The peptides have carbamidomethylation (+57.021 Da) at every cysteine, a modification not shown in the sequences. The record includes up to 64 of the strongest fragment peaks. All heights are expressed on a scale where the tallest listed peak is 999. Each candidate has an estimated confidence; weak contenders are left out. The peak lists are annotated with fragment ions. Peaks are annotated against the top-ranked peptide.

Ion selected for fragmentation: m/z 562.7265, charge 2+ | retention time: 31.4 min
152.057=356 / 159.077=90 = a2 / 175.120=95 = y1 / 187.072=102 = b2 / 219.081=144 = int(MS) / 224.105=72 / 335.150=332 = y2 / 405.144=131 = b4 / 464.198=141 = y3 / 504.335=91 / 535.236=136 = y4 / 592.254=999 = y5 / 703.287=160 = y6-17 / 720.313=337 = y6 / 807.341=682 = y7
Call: ADMSQGAECR (0.99)
Mass error: -0.2 ppm
Explained intensity: 87%
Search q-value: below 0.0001
Source protein: D-beta-hydroxybutyrate dehydrogenase (bdh-1, Q5LRR0)
Taxon: Ruegeria pomeroyi
Precursor neutral mass: 1123.438 Da

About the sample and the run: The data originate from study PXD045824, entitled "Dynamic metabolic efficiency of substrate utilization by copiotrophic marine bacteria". Organisms in this study: Alteromonas macleodii and Ruegeria pomeroyi DSS-3. Sample conditions: strain: DSS-3; material: cells; medium: acetate. Digestion: trypsin. Measured on Orbitrap Fusion.